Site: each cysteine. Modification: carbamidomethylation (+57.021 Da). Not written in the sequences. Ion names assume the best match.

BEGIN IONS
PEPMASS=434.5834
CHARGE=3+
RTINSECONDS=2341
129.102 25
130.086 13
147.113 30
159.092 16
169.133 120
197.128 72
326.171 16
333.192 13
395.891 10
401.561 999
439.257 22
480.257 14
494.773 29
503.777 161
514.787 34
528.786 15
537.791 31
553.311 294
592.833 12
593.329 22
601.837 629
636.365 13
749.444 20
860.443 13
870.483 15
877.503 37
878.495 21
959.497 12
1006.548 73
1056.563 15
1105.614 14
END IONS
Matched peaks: 147.11: y1 +K, 333.19: y2 +W, 480.26: y3 +F, 636.37: y4 +R, 749.44: y5 +L, 877.50: y6 +Q, 439.26: y6++, 1006.55: y7 +E, 503.78: y7++, 1105.61: y8 +V, 553.31: y8++, 601.84: y9++ +P, 401.56: y9+++, 197.13: b2 +VP, 129.10: y1-H2O, 130.09: y1-NH3, 494.77: y7-H2O++, 592.83: y9-H2O++, 593.33: y9-NH3++, 169.13: a2, 326.17: internal PVE, 159.09: Imm-W
Match: VPVEQLRFWK - 0.99
Modified residues: none
Formula: C63H96N16O14
Calculated mass: 1300.7292 Da
Precursor error: -0.6 ppm
Explained intensity: 94%
Observed mass: 1300.728 Da

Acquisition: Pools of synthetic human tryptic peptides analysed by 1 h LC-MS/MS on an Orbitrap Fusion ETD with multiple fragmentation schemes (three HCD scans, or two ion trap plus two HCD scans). Recorded for this sample: run type: standard. Spectra were acquired by HCD fragmentation. Origin: chemical peptide synthesis.